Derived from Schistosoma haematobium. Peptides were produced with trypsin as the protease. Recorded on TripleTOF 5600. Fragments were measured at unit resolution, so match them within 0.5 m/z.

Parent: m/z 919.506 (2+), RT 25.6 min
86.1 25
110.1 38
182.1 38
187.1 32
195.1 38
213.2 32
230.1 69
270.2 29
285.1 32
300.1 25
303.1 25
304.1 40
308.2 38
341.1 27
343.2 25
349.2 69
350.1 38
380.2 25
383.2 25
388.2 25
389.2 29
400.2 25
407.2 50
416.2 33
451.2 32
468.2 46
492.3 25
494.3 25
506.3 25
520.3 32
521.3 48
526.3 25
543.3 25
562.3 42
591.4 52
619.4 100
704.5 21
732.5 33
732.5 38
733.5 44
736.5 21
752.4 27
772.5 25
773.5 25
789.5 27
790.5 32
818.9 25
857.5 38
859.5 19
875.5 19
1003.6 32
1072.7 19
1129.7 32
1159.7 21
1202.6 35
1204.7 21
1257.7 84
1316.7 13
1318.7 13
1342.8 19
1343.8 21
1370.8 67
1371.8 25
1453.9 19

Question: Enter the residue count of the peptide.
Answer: 18 amino acid residues.

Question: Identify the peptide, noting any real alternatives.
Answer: VLGLHVLGPNAGEITQGY, 0.99

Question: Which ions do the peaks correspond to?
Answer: 86.1 (imm. L/I) | 110.1 (imm. H) | 182.1 (y1+) | 195.1 (b2-H2O+) | 213.2 (b2+) | 270.2 (b3+) | 349.2 (y3-H2O+) | 383.2 (b4+) | 451.2 (y4-NH3+) | 468.2 (y4+) | 492.3 (a5+) | 520.3 (b5+) | 591.4 (a6+) | 619.4 (b6+) | 704.5 (a7+) | 732.5 (b7+) | 736.5 (b15++) | 772.5 (b8-NH3+) | 789.5 (b8+) | 1257.7 (b13+) | 1318.7 (y13+) | 1370.8 (b14+) | 1371.8 (b14+ iso1) | 1453.9 (b15-H2O+)

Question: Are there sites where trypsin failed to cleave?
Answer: None were missed.